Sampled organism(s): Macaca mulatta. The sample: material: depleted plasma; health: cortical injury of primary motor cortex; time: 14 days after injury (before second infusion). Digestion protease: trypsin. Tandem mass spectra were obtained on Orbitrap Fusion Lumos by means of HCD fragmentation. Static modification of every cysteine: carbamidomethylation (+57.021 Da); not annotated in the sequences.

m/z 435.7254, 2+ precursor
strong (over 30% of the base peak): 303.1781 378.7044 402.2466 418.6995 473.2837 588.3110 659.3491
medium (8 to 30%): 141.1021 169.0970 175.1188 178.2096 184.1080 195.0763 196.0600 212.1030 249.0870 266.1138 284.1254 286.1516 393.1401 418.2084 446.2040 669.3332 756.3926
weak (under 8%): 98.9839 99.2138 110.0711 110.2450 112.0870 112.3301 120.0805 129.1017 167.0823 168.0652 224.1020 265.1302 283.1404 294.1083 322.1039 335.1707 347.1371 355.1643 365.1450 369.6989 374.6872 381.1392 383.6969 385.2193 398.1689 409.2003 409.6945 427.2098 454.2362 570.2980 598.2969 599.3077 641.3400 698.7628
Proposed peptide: NPADAVQR
Chance of being right: 0.99
Elemental formula: C35H59N13O13
Monoisotopic mass: 869.4355 Da
Precursor error: +0.8 ppm
Explained intensity: 67%
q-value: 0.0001
Neutral mass: 869.436 Da
Fragment assignments:
mz,ion
112.0870,Imm-R-17
141.1021,int. PA-28
169.0970,int. PA
175.1188,y1
184.1080,a2
195.0763,b2-17
212.1030,b2
265.1302,b3-18
266.1138,b3-17
283.1404,b3
284.1254,int. PAD
286.1516,y2-17
303.1781,y2
355.1643,int. PADA
369.6989,y7-18(2+)
378.7044,y7(2+)
381.1392,b4-17
385.2193,y3-17
398.1689,b4
402.2466,y3
427.2098,p-17(2+)
473.2837,y4
570.2980,y5-18
588.3110,y5
641.3400,y6-18
659.3491,y6